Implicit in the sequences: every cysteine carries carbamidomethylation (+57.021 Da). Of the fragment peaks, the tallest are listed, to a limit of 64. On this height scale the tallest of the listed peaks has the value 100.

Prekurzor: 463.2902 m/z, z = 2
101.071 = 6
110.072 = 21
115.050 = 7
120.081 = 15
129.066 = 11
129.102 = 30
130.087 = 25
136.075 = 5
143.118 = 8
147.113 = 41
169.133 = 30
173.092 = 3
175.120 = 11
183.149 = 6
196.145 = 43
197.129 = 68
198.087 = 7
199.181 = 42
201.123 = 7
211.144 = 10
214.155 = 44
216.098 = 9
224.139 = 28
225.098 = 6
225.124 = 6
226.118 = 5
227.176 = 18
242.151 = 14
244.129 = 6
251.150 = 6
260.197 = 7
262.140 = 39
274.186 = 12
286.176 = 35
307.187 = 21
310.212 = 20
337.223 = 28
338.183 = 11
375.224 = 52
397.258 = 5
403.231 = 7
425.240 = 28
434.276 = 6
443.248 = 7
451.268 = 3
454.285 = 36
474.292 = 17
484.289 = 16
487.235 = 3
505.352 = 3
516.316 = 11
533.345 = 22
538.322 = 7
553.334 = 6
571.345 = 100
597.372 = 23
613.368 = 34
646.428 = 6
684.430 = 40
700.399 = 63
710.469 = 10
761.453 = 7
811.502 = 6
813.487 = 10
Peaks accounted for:
147.11 → y1+
262.14 → y2+
375.22 → y3+
474.29 → y4+
571.35 → y5+
286.18 → y5++
684.43 → y6+
242.15 → b2+
129.10 → y1-H2O+
130.09 → y1-NH3+
244.13 → y2-H2O+
553.33 → y5-H2O+
224.14 → b2-H2O+
225.12 → b2-NH3+
337.22 → b3-H2O+
434.28 → b4-H2O+
533.35 → b5-H2O+
646.43 → b6-H2O+
761.45 → b7-H2O+
101.07 → a1+
214.16 → a2+
454.29 → precursor-H2O++
169.13 → internal PV-CO
183.15 → internal LP-CO
197.13 → internal PV
199.18 → internal IL-CO
211.14 → internal LP
227.18 → internal IL
310.21 → internal LPV
425.24 → internal PVLD
Best match: QILPVLDK (high)
Mods: none | Formula: C43H76N10O12 | Monoisotopic mass: 924.5644 Da | Bond coverage: 6 of 7 | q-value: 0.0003 | Neutral mass: 924.566 Da | Order not fixed by the main ion series: Q1-I2

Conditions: The enzyme used for digestion was trypsin. The measurements were made on Q Exactive.